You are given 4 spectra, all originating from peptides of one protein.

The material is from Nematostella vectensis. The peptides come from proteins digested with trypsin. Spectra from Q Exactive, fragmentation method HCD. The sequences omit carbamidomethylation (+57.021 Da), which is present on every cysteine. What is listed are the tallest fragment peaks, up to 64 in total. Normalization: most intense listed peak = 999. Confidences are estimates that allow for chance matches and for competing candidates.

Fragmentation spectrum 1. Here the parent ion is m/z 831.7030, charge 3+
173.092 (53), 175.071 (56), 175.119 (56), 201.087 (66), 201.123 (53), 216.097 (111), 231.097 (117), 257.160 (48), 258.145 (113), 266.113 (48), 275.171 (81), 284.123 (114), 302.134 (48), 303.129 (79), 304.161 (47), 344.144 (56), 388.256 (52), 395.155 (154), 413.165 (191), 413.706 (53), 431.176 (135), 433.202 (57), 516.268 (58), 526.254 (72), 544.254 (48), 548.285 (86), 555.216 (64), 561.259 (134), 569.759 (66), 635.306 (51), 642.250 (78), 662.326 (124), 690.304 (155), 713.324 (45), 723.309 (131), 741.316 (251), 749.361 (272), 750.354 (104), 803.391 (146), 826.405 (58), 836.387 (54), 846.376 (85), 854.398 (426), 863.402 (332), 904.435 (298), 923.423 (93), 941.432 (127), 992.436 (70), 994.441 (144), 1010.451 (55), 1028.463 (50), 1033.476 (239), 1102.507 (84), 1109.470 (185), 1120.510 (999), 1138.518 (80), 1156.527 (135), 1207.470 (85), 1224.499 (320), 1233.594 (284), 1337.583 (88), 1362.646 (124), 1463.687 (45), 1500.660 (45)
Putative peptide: TSNDHSVISSQLDDMNSNCLQK (prob. 99%)
Labelled peaks: 854.398 = b8 | 863.402 = y7 | 1224.499 = y10 | 749.361 = y6 | 741.316 = b7 | 1109.470 = y9 | 994.441 = y8 | 1156.527 = b11 | 723.309 = b7-H2O | 941.432 = b9 | 662.326 = y5 | 258.145 = y2-NH3 | 216.097 = int(SQ) | 923.423 = b9-H2O | 1337.583 = y11 | 548.285 = y4 | 846.376 = y7-NH3 | 1207.470 = y10-NH3 | 275.171 = y2 | 1138.518 = b11-H2O | 303.129 = b3 | 642.250 = b6 | 569.759 = b11-H2O²⁺ | 555.216 = b5 | 826.405 = a8 | 344.144 = int(LDD) | 175.071 = int(SS) | 1010.451 = b10-H2O | 836.387 = b8-H2O | 201.123 = int(IS) | 388.256 = y3 | 635.306 = b12²⁺ | 1028.463 = b10 | 257.160 = y2-H2O | 713.324 = a7

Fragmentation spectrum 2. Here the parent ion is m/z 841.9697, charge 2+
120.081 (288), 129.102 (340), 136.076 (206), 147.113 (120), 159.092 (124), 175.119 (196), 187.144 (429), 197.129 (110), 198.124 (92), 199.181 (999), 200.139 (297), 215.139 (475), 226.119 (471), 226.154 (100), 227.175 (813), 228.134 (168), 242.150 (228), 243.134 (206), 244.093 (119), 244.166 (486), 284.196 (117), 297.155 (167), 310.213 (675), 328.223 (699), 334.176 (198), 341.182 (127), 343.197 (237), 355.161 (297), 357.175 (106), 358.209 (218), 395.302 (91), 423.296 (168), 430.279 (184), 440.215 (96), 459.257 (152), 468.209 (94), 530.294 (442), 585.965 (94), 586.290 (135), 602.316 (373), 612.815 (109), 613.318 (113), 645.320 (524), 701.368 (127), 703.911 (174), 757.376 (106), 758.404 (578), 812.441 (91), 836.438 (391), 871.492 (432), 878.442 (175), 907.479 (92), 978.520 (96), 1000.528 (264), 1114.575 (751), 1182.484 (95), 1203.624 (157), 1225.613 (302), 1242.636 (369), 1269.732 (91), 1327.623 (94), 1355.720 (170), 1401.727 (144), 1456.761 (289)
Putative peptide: IITLQNEILDATNPK (prob. 99%)
Labelled peaks: 199.181 = a2 | 227.175 = b2 | 1114.575 = y10 | 328.223 = b3 | 310.213 = b3-H2O | 758.404 = y7 | 645.320 = y6 | 244.166 = y2 | 215.139 = int(IT) | 530.294 = y5 | 871.492 = y8 | 187.144 = int(IT-CO) | 1242.636 = y11 | 129.102 = y1-H2O | 1225.613 = y11-NH3 | 1456.761 = y13 | 1000.528 = y9 | 343.197 = int(TLQ) | 242.150 = int(LQ) | 358.209 = y3 | 243.134 = int(EI) | 1355.720 = y12 | 423.296 = b4-H2O | 459.257 = y4 | 341.182 = y3-NH3 | 147.113 = y1 | 244.093 = int(NE) | 613.318 = y11-H2O²⁺+i | 197.129 = int(IT-H2O) | 612.815 = y11-H2O²⁺ | 357.175 = int(NEI) | 226.154 = y2-H2O

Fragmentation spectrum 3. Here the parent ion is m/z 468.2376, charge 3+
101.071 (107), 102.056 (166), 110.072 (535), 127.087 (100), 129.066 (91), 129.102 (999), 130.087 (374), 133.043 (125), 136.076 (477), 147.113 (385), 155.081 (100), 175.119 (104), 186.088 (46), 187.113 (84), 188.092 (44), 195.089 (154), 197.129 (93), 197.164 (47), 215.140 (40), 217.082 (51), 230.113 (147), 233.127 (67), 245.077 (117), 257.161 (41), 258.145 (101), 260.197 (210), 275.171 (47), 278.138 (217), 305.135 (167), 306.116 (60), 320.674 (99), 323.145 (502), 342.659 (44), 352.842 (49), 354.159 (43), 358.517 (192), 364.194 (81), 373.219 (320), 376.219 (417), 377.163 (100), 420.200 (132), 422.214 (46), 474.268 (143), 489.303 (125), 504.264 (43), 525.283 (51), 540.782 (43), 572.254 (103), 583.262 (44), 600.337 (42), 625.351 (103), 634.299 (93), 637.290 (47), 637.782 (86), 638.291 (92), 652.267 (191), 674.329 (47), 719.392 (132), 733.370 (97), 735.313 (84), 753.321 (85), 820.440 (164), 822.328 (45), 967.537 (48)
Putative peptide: HGQPYTSKDELK (prob. 99%)
Labelled peaks: 129.102 = y1-H2O | 110.072 = Imm-H | 323.145 = b3 | 136.076 = Imm-Y | 147.113 = y1 | 130.087 = y1-NH3 | 260.197 = y2 | 305.135 = b3-H2O | 102.056 = Imm-E | 820.440 = y7 | 195.089 = b2 | 719.392 = y6 | 420.200 = b4 | 245.077 = int(DE) | 101.071 = Imm-Q | 572.254 = b10²⁺ | 306.116 = b3-NH3 | 217.082 = int(DE-CO) | 186.088 = int(GQ) | 342.659 = b6²⁺ | 583.262 = b5 | 540.782 = y9²⁺ | 504.264 = y4

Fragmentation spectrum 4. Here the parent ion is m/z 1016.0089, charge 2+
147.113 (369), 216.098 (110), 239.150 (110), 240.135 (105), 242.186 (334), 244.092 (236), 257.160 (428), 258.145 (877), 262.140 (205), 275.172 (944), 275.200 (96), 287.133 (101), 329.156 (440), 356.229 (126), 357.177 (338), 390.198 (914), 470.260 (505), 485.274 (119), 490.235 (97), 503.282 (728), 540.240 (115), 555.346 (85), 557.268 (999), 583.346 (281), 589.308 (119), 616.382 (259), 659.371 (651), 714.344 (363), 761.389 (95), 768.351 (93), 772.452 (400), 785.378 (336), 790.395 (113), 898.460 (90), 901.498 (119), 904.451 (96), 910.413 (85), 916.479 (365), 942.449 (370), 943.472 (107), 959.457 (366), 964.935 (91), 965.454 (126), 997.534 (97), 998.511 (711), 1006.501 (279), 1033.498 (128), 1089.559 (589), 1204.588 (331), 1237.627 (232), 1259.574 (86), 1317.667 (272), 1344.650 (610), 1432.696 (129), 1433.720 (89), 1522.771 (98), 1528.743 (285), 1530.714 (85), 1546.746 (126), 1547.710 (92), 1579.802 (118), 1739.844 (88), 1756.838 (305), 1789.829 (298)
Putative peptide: IKNENDLDGMELGVIDQK (prob. 99%)
Labelled peaks: 275.172 = y2 | 390.198 = y3 | 258.145 = y2-NH3 | 503.282 = y4 | 659.371 = y6 | 1089.559 = y10 | 257.160 = y2-H2O | 772.452 = y7 | 942.449 = b8 | 147.113 = y1 | 959.457 = y17²⁺ | 714.344 = b6 | 357.177 = int(IDQ) | 242.186 = b2 | 1204.588 = y11 | 1756.838 = b16 | 1789.829 = y16 | 1528.743 = b14 | 1317.667 = y12 | 244.092 = int(NE) | 1432.696 = y13 | 356.229 = b3 | 1546.746 = y14 | 485.274 = b4 | 901.498 = y8 | 216.098 = int(NE-CO)

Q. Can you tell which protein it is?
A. Uncharacterized protein (NEMVEDRAFT_v1g240030, A7RQV5).

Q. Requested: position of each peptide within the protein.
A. IITLQNEILDATNPK (166-180), IKNENDLDGMELGVIDQK (192-209), TSNDHSVISSQLDDMNSNCLQK (448-469), HGQPYTSKDELK (520-531).

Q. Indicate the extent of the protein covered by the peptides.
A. 67 of 632 amino acid residues (11%).